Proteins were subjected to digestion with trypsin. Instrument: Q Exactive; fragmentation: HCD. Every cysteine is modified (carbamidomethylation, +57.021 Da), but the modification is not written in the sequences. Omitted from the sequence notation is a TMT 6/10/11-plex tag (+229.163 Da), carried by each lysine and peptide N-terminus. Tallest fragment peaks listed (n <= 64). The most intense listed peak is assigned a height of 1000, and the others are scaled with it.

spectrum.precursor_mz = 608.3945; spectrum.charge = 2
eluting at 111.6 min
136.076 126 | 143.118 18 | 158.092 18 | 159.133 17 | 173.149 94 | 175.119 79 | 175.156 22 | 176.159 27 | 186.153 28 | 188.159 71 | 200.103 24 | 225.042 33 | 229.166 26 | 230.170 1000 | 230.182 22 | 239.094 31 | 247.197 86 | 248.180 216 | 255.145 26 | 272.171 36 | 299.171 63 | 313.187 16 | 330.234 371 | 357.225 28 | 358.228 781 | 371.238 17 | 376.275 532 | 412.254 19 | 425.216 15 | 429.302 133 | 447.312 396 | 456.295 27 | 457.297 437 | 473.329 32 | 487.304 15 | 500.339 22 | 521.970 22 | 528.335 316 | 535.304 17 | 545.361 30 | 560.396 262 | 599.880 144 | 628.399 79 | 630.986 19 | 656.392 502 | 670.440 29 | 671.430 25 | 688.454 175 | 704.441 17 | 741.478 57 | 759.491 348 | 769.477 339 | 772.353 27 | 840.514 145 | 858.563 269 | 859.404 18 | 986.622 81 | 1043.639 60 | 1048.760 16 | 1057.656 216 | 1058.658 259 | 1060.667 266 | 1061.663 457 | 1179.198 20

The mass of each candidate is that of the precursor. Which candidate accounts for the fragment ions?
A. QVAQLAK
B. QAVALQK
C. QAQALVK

Choice A (QVAQLAK).

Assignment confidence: 99%
Marked peaks: [(230.170, "tag ion"), (358.228, "b1"), (376.275, "y1"), (656.392, "b4"), (457.297, "b2"), (447.312, "y2"), (330.234, "a1"), (759.491, "y5"), (769.477, "b5"), (528.335, "b3"), (858.563, "y6"), (560.396, "y3"), (688.454, "y4"), (840.514, "b6"), (599.880, "precursor-NH3++"), (429.302, "a2"), (628.399, "a4"), (299.171, "internal VAQ"), (741.478, "a5"), (670.440, "y4-H2O"), (671.430, "y4-NH3"), (200.103, "internal AQ"), (500.339, "a3"), (412.254, "internal VAQL"), (313.187, "internal AQL")]